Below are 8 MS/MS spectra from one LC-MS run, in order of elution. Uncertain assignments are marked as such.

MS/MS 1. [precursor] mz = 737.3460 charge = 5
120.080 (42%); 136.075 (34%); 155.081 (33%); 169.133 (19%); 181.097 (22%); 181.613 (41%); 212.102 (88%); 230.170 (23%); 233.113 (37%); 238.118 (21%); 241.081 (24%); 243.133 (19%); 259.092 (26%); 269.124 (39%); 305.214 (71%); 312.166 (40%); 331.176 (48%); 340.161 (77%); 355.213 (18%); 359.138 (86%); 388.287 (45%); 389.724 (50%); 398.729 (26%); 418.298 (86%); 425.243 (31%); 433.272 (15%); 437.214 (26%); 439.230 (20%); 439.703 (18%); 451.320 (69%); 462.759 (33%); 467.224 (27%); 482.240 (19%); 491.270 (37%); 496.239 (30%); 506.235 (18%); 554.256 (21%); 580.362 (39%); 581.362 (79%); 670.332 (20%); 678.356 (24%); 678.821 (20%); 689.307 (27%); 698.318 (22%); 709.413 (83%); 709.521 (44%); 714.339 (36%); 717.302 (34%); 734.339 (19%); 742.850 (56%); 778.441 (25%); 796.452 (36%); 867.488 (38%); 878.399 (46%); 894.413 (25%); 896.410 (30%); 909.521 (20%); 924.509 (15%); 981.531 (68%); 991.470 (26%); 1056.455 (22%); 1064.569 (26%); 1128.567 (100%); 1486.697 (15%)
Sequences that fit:
1. [TMTpro]-LYQSAGGM[Oxidation]PGGM[Oxidation]PGGFPGGGAPPSGGASSGPTIEEVD (strong)
Cleavages seen: 10 of 36
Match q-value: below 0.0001
From protein: Heat shock cognate 71 kDa protein (HSPA8, P11142)
Location: 610-646
Measured neutral mass: 3681.694 Da
Interpreted peaks:
| m/z | ion |
|---|---|
| 120.08 | imm F |
| 136.08 | imm Y |
| 212.10 | internal PGG |
| 233.11 | y2 |
| 269.12 | internal PGGG |
| 305.21 | tag ion |
| 340.16 | internal PGGGA |
| 359.14 | internal GGM[Oxidation]P |
| 418.30 | b1 |
| 437.21 | internal PGGGAP |
| 467.22 | internal PPSGGA |
| 581.36 | b2 |
| 709.41 | b3 |
| 778.44 | b4-H2O |
| 796.45 | b4 |
| 867.49 | b5 |
| 924.51 | b6 |
| 981.53 | b7 |
| 1064.57 | b8-CH4SO |
| 1128.57 | b8 |
| 1486.70 | b12 |

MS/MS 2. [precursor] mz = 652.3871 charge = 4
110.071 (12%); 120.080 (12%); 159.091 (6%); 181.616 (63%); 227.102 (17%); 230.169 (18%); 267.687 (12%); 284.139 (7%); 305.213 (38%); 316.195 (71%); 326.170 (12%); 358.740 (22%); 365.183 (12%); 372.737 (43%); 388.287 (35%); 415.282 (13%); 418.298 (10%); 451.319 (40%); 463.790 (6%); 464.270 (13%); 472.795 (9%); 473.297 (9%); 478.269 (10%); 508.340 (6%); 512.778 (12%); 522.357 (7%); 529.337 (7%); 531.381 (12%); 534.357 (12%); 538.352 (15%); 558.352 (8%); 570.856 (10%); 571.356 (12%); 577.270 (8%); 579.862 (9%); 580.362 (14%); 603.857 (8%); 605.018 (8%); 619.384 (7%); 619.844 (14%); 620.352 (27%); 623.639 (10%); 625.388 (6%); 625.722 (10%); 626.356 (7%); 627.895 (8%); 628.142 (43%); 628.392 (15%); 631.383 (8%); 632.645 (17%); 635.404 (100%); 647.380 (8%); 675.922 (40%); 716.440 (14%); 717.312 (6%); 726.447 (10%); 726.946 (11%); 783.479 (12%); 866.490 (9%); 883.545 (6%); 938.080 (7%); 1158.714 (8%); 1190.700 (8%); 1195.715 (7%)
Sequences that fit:
1. [TMTpro]-RTS[Phospho]IISLTPWK[TMTpro]PSK[TMTpro] (strong)
2. [TMTpro]-RT[Phospho]SIISLTPWK[TMTpro]PSK[TMTpro] (very weak)
Cleavages seen: 8 of 13
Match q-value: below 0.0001
From protein: Protein EVI2B (EVI2B, P34910)
Location: 266-279
Measured neutral mass: 2605.519 Da
Interpreted peaks (best match):
| m/z | ion |
|---|---|
| 159.09 | imm W |
| 284.14 | internal PW |
| 305.21 | tag ion |
| 316.20 | b3-H3PO4++ |
| 365.18 | b3++ |
| 372.74 | b4-H3PO4++ |
| 451.32 | y1 |
| 472.80 | b6-H3PO4++ |
| 473.30 | b6-H3PO4++ iso1 |
| 478.27 | b5++ |
| 512.78 | b6-H2O++ |
| 529.34 | b7-H3PO4++ |
| 534.36 | y4++ |
| 538.35 | y2 |
| 579.86 | b8-H3PO4++ |
| 619.38 | internal WK[TMTpro] |
| 619.84 | b8-H2O++ |
| 627.90 | precursor-H3PO4++++ |
| 628.39 | b9-H3PO4++ |
| 631.38 | b3-H3PO4 |
| 635.40 | y3 |
| 675.92 | y6++ |
| 716.44 | internal PWK[TMTpro] |
| 726.45 | y7++ |
| 726.95 | y7++ iso1 |
| 1158.71 | b8-H3PO4 |

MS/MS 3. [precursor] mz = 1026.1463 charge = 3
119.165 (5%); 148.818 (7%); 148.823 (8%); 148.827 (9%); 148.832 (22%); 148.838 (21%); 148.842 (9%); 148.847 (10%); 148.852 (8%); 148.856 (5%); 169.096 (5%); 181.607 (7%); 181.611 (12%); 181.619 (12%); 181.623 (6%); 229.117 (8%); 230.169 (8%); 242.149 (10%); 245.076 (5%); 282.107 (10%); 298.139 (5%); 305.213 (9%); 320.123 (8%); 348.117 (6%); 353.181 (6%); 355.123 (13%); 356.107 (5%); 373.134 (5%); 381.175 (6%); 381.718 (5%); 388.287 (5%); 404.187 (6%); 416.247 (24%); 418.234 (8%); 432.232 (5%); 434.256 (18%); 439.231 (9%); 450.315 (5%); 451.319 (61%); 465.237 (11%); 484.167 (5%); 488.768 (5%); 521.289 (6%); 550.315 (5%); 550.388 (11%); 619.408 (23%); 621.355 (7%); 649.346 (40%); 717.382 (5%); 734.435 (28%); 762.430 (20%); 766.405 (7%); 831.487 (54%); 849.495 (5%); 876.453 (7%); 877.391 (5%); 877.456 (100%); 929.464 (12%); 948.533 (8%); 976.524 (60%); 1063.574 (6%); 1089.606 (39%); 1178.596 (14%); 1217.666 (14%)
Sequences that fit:
1. [TMTpro]-ESQIDVLQQDELDS[Phospho]YPDS[Phospho]VK[TMTpro] (strong)
2. [TMTpro]-ESQIDVLQQDELDSY[Phospho]PDS[Phospho]VK[TMTpro] (very weak)
Cleavages seen: 12 of 19
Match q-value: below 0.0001
From protein: Nectin-3 (NECTIN3, Q9NQS3)
Location: 452-471
Measured neutral mass: 3075.417 Da
Interpreted peaks (best match):
| m/z | ion |
|---|---|
| 229.12 | internal ID |
| 242.15 | internal QI |
| 245.08 | internal DE |
| 305.21 | tag ion |
| 355.12 | internal QDE-H2O |
| 373.13 | internal QDE |
| 416.25 | y5-H3PO4++ |
| 434.26 | b1 |
| 451.32 | y1 |
| 465.24 | y5++ |
| 521.29 | b2 |
| 550.39 | y2 |
| 619.41 | y3-H3PO4 |
| 621.36 | a3 |
| 649.35 | b3 |
| 717.38 | y3 |
| 734.44 | y4-H3PO4 |
| 762.43 | b4 |
| 831.49 | y5-H3PO4 |
| 877.46 | b5 |
| 929.46 | y5 |
| 948.53 | a6 |
| 976.52 | b6 |
| 1089.61 | b7 |
| 1217.67 | b8 |

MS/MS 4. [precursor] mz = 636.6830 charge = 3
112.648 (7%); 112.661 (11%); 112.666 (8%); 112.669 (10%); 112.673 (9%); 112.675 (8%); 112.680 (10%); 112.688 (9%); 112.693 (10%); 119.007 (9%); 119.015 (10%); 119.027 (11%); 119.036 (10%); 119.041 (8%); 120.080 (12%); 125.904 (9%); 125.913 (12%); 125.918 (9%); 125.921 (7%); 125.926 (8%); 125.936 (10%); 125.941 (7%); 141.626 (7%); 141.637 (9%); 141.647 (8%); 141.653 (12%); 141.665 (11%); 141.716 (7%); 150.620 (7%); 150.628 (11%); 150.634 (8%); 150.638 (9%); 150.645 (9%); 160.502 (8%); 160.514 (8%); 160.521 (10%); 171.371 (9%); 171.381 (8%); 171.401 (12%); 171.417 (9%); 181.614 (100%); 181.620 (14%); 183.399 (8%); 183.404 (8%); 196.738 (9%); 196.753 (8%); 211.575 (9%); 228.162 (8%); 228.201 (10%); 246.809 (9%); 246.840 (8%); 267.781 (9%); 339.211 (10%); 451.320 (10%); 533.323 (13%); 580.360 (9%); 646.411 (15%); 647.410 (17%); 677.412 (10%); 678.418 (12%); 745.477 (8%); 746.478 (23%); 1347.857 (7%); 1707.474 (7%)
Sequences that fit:
1. [TMTpro]-VELVFSAT[Phospho]PEK[TMTpro] (weak)
2. [TMTpro]-VELVFS[Phospho]ATPEK[TMTpro] (weak)
From protein: Tensin-3 (TNS3, Q68CZ2)
Location: 294-304
Measured neutral mass: 1907.027 Da
Interpreted peaks (best match):
| m/z | ion |
|---|---|
| 120.08 | imm F |
| 339.21 | y3++ |
| 451.32 | y1 |
| 533.32 | b2 |
| 580.36 | y2 |
| 646.41 | b3 |
| 677.41 | y3 |
| 745.48 | b4 |

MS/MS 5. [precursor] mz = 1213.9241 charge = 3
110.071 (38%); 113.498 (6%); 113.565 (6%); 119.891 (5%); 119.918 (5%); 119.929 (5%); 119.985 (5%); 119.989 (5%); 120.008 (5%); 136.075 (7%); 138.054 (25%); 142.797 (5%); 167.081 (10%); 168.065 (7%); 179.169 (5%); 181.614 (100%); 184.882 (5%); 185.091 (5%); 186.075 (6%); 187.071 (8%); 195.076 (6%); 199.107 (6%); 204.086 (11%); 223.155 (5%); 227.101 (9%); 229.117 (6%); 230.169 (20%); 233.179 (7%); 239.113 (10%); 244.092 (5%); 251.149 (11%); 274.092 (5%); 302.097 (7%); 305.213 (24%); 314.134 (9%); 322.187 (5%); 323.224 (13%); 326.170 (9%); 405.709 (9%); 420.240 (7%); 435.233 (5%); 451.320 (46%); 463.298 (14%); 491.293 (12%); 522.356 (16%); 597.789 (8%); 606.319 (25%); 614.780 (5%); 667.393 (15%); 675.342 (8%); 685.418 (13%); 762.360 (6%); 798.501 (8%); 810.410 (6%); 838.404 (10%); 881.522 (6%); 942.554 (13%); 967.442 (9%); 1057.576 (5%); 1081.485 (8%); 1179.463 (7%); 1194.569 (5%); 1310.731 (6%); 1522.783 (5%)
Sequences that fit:
1. [TMTpro]-WDS[Phospho]YENLSADGEVLHTQGPVDGSLYAK[TMTpro] (very strong)
Cleavages seen: 10 of 26
From protein: Tensin-3 (TNS3, Q68CZ2)
Location: 330-356
Measured neutral mass: 3638.750 Da
Interpreted peaks:
| m/z | ion |
|---|---|
| 110.07 | imm H |
| 136.08 | imm Y |
| 244.09 | internal ADG |
| 302.10 | internal DGE |
| 305.21 | tag ion |
| 451.32 | y1 |
| 463.30 | a1 |
| 491.29 | b1 |
| 522.36 | y2 |
| 606.32 | b2 |
| 675.34 | b3-H3PO4 |
| 685.42 | y3 |
| 798.50 | y4 |
| 838.40 | b4-H3PO4 |
| 942.55 | y6 |
| 967.44 | b5-H3PO4 |
| 1057.58 | y7 |
| 1081.49 | b6-H3PO4 |
| 1179.46 | b6 |
| 1194.57 | b7-H3PO4 |
| 1310.73 | y10 |

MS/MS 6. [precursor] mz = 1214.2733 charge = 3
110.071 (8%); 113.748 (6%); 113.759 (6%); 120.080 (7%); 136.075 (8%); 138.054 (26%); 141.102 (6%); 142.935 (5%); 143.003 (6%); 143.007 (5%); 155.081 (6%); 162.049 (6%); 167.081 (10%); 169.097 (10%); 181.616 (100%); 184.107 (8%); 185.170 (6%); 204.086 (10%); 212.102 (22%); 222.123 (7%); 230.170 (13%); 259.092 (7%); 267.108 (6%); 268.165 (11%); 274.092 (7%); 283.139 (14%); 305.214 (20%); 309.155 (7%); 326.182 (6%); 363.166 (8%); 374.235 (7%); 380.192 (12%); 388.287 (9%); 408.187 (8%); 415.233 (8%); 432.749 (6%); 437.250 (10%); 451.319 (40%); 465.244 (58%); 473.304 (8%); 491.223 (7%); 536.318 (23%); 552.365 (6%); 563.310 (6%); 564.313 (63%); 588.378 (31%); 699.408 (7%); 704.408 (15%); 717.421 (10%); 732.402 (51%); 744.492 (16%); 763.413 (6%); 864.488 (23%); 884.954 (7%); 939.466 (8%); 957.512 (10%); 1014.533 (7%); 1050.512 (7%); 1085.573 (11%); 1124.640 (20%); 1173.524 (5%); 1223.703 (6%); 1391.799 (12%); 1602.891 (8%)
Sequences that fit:
1. [TMTpro]-C[Carbamidomethyl]VPAPGAGASGGTS[Phospho]PSATQPNPAVFIFEHK[TMTpro] (weak)
2. [TMTpro]-C[Carbamidomethyl]VPAPGAGAS[Phospho]GGTSPSATQPNPAVFIFEHK[TMTpro] (very weak)
3. [TMTpro]-C[Carbamidomethyl]VPAPGAGASGGTSPS[Phospho]ATQPNPAVFIFEHK[TMTpro] (very weak)
4. [TMTpro]-C[Carbamidomethyl]VPAPGAGASGGT[Phospho]SPSATQPNPAVFIFEHK[TMTpro] (very weak)
From protein: TBC1 domain family member 4 (TBC1D4, O60343)
Location: 93-122
Measured neutral mass: 3639.798 Da
Interpreted peaks (best match):
| m/z | ion |
|---|---|
| 110.07 | imm H |
| 120.08 | imm F |
| 141.10 | internal PA-CO |
| 155.08 | internal PG |
| 169.10 | internal PA |
| 184.11 | internal PN-CO |
| 212.10 | internal PN |
| 267.11 | internal EH |
| 268.17 | internal VPA |
| 283.14 | internal NPA |
| 305.21 | tag ion |
| 309.16 | internal PNP |
| 380.19 | internal PNPA |
| 415.23 | internal PAVF |
| 432.75 | y4++ |
| 437.25 | a1 |
| 451.32 | y1 |
| 465.24 | b1 |
| 536.32 | a2 |
| 564.31 | b2 |
| 588.38 | y2 |
| 699.41 | y3-H2O |
| 704.41 | a4 |
| 717.42 | y3 |
| 732.40 | b4 |
| 864.49 | y4 |
| 957.51 | b7 |
| 1014.53 | b8 |
| 1085.57 | b9 |
| 1124.64 | y6 |
| 1223.70 | y7 |
| 1391.80 | y9 |
| 1602.89 | y11 |

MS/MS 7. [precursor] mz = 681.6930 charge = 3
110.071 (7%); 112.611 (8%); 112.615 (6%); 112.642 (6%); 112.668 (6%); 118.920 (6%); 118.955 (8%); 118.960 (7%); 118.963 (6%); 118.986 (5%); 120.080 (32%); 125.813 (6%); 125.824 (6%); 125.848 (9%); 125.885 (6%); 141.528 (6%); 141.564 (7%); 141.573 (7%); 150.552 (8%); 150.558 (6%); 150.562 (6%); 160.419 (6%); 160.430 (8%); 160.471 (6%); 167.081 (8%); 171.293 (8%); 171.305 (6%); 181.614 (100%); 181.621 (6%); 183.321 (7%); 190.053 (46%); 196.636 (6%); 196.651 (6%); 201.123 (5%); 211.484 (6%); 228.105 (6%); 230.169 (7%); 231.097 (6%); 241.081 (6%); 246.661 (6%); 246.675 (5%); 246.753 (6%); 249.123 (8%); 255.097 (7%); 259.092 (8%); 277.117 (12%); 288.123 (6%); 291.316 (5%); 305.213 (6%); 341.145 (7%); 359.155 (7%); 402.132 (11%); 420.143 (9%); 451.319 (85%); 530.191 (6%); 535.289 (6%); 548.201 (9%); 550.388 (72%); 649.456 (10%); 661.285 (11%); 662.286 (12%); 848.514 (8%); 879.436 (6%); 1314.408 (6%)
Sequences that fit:
1. [Acetyl]-M[Oxidation]ETQLQSIFEEVVK[TMTpro] (very strong)
Cleavages seen: 7 of 13
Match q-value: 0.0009
From protein: Mediator of RNA polymerase II transcription subunit 23 (MED23, Q9ULK4)
Location: 1-14
Measured neutral mass: 2042.057 Da
Interpreted peaks:
| m/z | ion |
|---|---|
| 120.08 | imm F |
| 190.05 | b1 |
| 255.10 | b2-CH4SO |
| 305.21 | tag ion |
| 341.15 | internal ETQ-H2O |
| 359.16 | internal ETQ |
| 402.13 | b3-H2O |
| 420.14 | b3 |
| 451.32 | y1 |
| 530.19 | b4-H2O |
| 548.20 | b4 |
| 550.39 | y2 |
| 649.46 | y3 |
| 661.29 | b5 |

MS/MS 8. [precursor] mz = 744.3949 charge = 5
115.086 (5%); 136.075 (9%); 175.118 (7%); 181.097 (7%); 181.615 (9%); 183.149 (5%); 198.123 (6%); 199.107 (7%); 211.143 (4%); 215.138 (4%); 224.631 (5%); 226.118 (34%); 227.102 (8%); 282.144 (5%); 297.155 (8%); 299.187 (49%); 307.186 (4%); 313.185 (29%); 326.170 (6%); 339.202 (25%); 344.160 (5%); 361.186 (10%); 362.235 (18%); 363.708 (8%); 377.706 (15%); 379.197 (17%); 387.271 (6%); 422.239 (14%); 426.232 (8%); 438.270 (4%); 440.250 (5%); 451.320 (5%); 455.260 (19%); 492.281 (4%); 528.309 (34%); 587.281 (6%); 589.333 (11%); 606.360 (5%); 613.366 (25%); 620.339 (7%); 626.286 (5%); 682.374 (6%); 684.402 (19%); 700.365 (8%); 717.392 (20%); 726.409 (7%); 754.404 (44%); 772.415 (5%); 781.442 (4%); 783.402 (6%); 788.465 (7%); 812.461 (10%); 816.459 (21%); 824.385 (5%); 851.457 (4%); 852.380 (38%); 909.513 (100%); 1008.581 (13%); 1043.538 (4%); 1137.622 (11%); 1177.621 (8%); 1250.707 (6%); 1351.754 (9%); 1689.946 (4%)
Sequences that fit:
1. [TMTpro]-GPS[Phospho]PEPPPSPLQVPTYPQLTLEVPQAPEVLR (very strong)
Cleavages seen: 14 of 30
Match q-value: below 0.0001
From protein: Nck-associated protein 5-like (NCKAP5L, Q9HCH0)
Location: 569-599
Measured neutral mass: 3716.938 Da
Interpreted peaks:
| m/z | ion |
|---|---|
| 136.08 | imm Y |
| 175.12 | y1 |
| 181.10 | internal PT-H2O |
| 183.15 | internal PL-CO |
| 198.12 | internal PQ-CO |
| 199.11 | internal PT |
| 211.14 | internal PL |
| 215.14 | internal LT |
| 226.12 | internal PQ |
| 227.10 | internal PE |
| 282.14 | internal PPS |
| 297.16 | internal PQA |
| 307.19 | y5++ |
| 326.17 | internal EVP |
| 339.20 | internal PLQ |
| 362.24 | b1 |
| 379.20 | internal PPPS |
| 387.27 | y3 |
| 426.23 | internal SPLQ |
| 438.27 | internal PLQV |
| 440.25 | internal PQLT |
| 455.26 | y8++ |
| 492.28 | internal PPSPL |
| 528.31 | b3-H3PO4 |
| 587.28 | internal PTYPQ |
| 589.33 | internal PPPSPL |
| 613.37 | y5 |
| 620.34 | internal PPSPLQ |
| 626.29 | b3 |
| 682.37 | internal PQLTLE |
| 684.40 | y6 |
| 700.37 | internal PTYPQL |
| 754.40 | b5-H3PO4 |
| 812.46 | y7 |
| 824.39 | a5 |
| 851.46 | b6-H3PO4 |
| 852.38 | b5 |
| 909.51 | y8 |
| 1008.58 | y9 |
| 1137.62 | y10 |
| 1250.71 | y11 |
| 1351.75 | y12 |
| 1689.95 | y15 |

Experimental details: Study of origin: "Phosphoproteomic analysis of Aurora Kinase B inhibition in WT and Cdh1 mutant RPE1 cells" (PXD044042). Sample organism: Homo sapiens. The study asks how inhibition of Aurora kinase B with barasertib changes protein phosphorylation in wild-type and Cdh1 mutant RPE1 cells. Conditions were multiplexed with TMT16 labelling, and phosphopeptides were enriched and analysed; both runs hold the pooled labelled mix. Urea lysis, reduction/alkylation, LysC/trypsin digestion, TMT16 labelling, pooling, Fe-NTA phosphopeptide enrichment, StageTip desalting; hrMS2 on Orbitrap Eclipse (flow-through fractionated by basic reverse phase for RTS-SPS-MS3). Sample conditions: strain: RPE1; material: cells; tmt mix: wild type and Cdh1 mutant, barasertib and untreated. Protein cleavage by trypsin. Precursors were fragmented using HCD; instrument: Orbitrap Eclipse.